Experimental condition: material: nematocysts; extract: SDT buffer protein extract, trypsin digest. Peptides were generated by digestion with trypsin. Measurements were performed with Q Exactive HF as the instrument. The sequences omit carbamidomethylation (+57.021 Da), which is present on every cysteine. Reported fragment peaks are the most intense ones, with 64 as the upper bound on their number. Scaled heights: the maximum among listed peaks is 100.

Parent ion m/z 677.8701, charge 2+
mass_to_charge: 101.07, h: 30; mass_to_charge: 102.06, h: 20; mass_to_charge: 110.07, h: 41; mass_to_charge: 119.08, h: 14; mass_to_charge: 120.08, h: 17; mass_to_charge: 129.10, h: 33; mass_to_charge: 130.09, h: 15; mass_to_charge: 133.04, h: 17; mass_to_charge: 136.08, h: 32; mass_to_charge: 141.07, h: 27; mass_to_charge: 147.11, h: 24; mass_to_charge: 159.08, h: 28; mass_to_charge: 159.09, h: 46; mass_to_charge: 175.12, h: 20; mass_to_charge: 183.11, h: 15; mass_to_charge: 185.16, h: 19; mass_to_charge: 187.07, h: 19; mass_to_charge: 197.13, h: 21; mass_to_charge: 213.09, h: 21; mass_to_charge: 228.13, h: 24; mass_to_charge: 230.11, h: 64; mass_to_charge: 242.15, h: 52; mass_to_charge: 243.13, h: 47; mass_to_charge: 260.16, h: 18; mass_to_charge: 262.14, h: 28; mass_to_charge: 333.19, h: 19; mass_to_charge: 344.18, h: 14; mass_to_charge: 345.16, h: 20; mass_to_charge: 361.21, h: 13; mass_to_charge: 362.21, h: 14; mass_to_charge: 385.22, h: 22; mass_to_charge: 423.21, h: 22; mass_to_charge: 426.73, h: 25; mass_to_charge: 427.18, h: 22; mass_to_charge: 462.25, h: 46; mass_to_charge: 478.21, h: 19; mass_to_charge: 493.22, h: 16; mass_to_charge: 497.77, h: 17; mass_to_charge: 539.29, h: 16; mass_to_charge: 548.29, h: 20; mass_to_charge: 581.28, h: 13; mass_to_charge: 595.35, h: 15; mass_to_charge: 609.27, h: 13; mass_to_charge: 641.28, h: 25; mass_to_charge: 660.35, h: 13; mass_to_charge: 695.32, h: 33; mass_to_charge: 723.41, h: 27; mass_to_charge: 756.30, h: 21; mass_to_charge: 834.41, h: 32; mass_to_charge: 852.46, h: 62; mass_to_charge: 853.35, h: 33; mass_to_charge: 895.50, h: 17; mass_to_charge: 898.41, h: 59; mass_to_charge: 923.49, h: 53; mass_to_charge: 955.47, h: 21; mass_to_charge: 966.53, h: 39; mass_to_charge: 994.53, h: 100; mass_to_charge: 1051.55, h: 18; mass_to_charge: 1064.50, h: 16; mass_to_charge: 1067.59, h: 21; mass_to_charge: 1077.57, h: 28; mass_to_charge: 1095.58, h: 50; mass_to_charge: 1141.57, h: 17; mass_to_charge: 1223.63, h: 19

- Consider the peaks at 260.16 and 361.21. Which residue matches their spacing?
  Peak-to-peak difference 101.05; matches threonine (T), residue mass 101.05.

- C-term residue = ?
  Leucine or isoleucine, written L/I.

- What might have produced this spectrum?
  LDRPIQEAATQI (very strong)

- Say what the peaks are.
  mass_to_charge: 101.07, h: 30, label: imm(Q); mass_to_charge: 102.06, h: 20, label: imm(E); mass_to_charge: 110.07, h: 41, label: none; mass_to_charge: 119.08, h: 14, label: none; mass_to_charge: 120.08, h: 17, label: none; mass_to_charge: 129.10, h: 33, label: none; mass_to_charge: 130.09, h: 15, label: none; mass_to_charge: 133.04, h: 17, label: none; mass_to_charge: 136.08, h: 32, label: none; mass_to_charge: 141.07, h: 27, label: none; mass_to_charge: 147.11, h: 24, label: none; mass_to_charge: 159.08, h: 28, label: none; mass_to_charge: 159.09, h: 46, label: none; mass_to_charge: 175.12, h: 20, label: none; mass_to_charge: 183.11, h: 15, label: none; mass_to_charge: 185.16, h: 19, label: none; mass_to_charge: 187.07, h: 19, label: none; mass_to_charge: 197.13, h: 21, label: none; mass_to_charge: 213.09, h: 21, label: none; mass_to_charge: 228.13, h: 24, label: none; mass_to_charge: 230.11, h: 64, label: none; mass_to_charge: 242.15, h: 52, label: y2-H2O; mass_to_charge: 243.13, h: 47, label: y2-NH3; mass_to_charge: 260.16, h: 18, label: y2; mass_to_charge: 262.14, h: 28, label: none; mass_to_charge: 333.19, h: 19, label: none; mass_to_charge: 344.18, h: 14, label: y3-NH3; mass_to_charge: 345.16, h: 20, label: none; mass_to_charge: 361.21, h: 13, label: y3; mass_to_charge: 362.21, h: 14, label: b6++; mass_to_charge: 385.22, h: 22, label: b3; mass_to_charge: 423.21, h: 22, label: none; mass_to_charge: 426.73, h: 25, label: b7++; mass_to_charge: 427.18, h: 22, label: none; mass_to_charge: 462.25, h: 46, label: b8++; mass_to_charge: 478.21, h: 19, label: none; mass_to_charge: 493.22, h: 16, label: none; mass_to_charge: 497.77, h: 17, label: b9++; mass_to_charge: 539.29, h: 16, label: b10-H2O++; mass_to_charge: 548.29, h: 20, label: b10++; mass_to_charge: 581.28, h: 13, label: none; mass_to_charge: 595.35, h: 15, label: b5; mass_to_charge: 609.27, h: 13, label: none; mass_to_charge: 641.28, h: 25, label: none; mass_to_charge: 660.35, h: 13, label: none; mass_to_charge: 695.32, h: 33, label: none; mass_to_charge: 723.41, h: 27, label: b6; mass_to_charge: 756.30, h: 21, label: none; mass_to_charge: 834.41, h: 32, label: none; mass_to_charge: 852.46, h: 62, label: b7; mass_to_charge: 853.35, h: 33, label: none; mass_to_charge: 895.50, h: 17, label: a8; mass_to_charge: 898.41, h: 59, label: none; mass_to_charge: 923.49, h: 53, label: b8; mass_to_charge: 955.47, h: 21, label: none; mass_to_charge: 966.53, h: 39, label: a9; mass_to_charge: 994.53, h: 100, label: b9; mass_to_charge: 1051.55, h: 18, label: none; mass_to_charge: 1064.50, h: 16, label: none; mass_to_charge: 1067.59, h: 21, label: a10; mass_to_charge: 1077.57, h: 28, label: b10-H2O; mass_to_charge: 1095.58, h: 50, label: b10; mass_to_charge: 1141.57, h: 17, label: none; mass_to_charge: 1223.63, h: 19, label: b11
Apparently also in the isolation window: GEWVHPEIDNPDYSEDK [z=3] - y1 147.11, b2 187.07, y2 262.14, y4 478.21, b5 609.27, y5 641.28, y6 756.30, y7 853.35